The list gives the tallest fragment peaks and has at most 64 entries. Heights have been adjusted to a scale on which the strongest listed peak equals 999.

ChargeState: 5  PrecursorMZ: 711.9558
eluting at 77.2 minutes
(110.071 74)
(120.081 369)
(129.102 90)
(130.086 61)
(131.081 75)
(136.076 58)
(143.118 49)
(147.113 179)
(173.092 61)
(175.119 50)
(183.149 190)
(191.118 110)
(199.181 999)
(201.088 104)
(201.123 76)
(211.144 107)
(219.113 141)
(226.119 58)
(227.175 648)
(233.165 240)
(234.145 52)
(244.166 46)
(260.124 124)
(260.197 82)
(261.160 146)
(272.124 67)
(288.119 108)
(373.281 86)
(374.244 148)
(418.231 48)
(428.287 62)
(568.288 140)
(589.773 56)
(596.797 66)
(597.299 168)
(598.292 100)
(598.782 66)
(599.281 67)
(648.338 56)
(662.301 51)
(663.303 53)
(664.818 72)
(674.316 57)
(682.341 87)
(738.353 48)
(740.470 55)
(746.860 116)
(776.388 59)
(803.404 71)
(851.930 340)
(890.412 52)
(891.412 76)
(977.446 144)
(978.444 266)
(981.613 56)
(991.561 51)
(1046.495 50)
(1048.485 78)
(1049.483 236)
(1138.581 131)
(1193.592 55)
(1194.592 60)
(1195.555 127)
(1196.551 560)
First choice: FLSAQSHSTSPQGLDSPLPLEGSGAHQVLHNESK [0.90]
Mods: none
Monoisotopic mass: 3554.7390 Da
Precursor mass error: +1.0 ppm
Intensity explained: 26%
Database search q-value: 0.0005
Protein's organism: Homo sapiens
Precursor neutral mass: 3554.743 Da
Order taken from the database: F1-L2, S3-S10, P11-G13, L14-L18, G22-E32
Ion assignments:
| m/z | ion |
|---|---|
| 110.071 | H immonium |
| 120.081 | F immonium |
| 129.102 | y1-H2O |
| 130.086 | y1-NH3 |
| 147.113 | y1 |
| 173.092 | y3-H2O^2 |
| 233.165 | a2 |
| 234.145 | y2 |
| 261.160 | b2 |
| 568.288 | y16^3 |
| 664.818 | b13^2 |
| 682.341 | y13^2 |
| 738.353 | y14-NH3^2 |
| 746.860 | y14^2 |
| 803.404 | y15^2 |
| 851.930 | y16^2 |
| 1046.495 | b10 |

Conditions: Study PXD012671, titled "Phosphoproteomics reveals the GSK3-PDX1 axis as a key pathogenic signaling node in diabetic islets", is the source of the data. The study covers Homo sapiens and Mus musculus. The study maps proteome and phosphoproteome remodeling in pancreatic islets of obese diabetic mice versus controls and in human islets chronically exposed to high glucose, to identify signaling nodes such as GSK3-PDX1 that control insulin secretion. Only one human islet run is present here. Experimental condition: material: pancreatic islets. Digest: trypsin. The spectra come from Q Exactive, and fragmentation was by HCD.